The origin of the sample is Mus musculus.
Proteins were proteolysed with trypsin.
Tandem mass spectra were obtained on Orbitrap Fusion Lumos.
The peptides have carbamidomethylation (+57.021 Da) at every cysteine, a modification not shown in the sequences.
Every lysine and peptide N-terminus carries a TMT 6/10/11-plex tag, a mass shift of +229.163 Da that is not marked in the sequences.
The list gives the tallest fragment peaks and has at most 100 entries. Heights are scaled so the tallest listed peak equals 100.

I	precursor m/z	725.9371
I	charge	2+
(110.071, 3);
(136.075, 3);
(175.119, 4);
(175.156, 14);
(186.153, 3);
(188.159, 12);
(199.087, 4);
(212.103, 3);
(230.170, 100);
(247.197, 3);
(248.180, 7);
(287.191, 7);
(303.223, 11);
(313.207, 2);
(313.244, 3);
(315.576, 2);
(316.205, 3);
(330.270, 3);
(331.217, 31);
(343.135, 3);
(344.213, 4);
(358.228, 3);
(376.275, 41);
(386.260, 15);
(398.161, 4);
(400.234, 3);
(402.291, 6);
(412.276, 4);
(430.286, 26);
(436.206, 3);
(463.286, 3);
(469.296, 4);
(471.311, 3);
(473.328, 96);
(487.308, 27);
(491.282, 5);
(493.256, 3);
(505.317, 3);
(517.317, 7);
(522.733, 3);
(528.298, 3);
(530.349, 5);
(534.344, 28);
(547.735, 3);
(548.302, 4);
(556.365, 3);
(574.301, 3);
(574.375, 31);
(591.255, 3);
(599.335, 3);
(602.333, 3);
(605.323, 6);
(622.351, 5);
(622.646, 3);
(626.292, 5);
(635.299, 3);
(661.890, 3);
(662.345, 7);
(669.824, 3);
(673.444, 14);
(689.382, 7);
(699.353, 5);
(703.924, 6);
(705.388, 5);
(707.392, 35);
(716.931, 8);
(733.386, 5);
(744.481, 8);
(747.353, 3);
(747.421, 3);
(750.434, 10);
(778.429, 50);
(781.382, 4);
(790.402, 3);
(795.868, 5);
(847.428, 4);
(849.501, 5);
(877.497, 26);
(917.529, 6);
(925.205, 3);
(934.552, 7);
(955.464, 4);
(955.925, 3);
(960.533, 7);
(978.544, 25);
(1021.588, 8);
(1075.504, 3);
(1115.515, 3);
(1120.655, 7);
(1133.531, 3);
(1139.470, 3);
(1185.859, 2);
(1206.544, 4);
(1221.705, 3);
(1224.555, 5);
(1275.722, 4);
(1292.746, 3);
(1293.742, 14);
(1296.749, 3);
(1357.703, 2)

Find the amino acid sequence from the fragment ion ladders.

The neutral mass of the precursor (m/z 725.9371, 2+) is 1449.860 Da.

y series from the C-terminal end, starting value H2O + H+ (19.018):
y1 376.275: +357.257 = K(+229.16)
y2 473.328: +97.053 = P
y3 574.375: +101.047 = T
y4 673.444: +99.069 = V
y5 744.481: +71.037 = A
y6 934.552: +190.071 = W(+3.99)
y7 1021.588: +87.036 = S
y8 1120.655: +99.067 = V
Final y -> MH+: 330.21 = T with the terminal +229.16

b-ion ladder, read starting at the N-terminus, from a single proton (1.007):
b1 331.217: +330.210 = T with the terminal +229.16
b2 430.286: +99.069 = V
b3 517.317: +87.031 = S
b4 707.392: +190.075 = W(+3.99)
b5 778.429: +71.037 = A
b6 877.497: +99.068 = V
b7 978.544: +101.047 = T
From the final b ion to the full peptide (MH+, water subtracted): 454.31 = maybe K(+229.16) + P; order not shown

Spectrum assigned to TVSW(kyn)AVTPK (calc. 1449.860 Da).

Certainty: 90%
Ion assignments: 230.170 -> tag ion, 303.223 -> a1, 331.217 -> b1, 376.275 -> y1, 402.291 -> a2, 412.276 -> b2-H2O, 430.286 -> b2, 473.328 -> y2, 517.317 -> b3, 556.365 -> y3-H2O, 574.375 -> y3, 673.444 -> y4, 689.382 -> b4-H2O, 707.392 -> b4, 716.931 -> prec-H2O 2+, 744.481 -> y5, 750.434 -> a5, 778.429 -> b5, 849.501 -> a6, 877.497 -> b6, 917.529 -> y6-NH3, 934.552 -> y6, 960.533 -> b7-H2O, 978.544 -> b7, 1021.588 -> y7, 1120.655 -> y8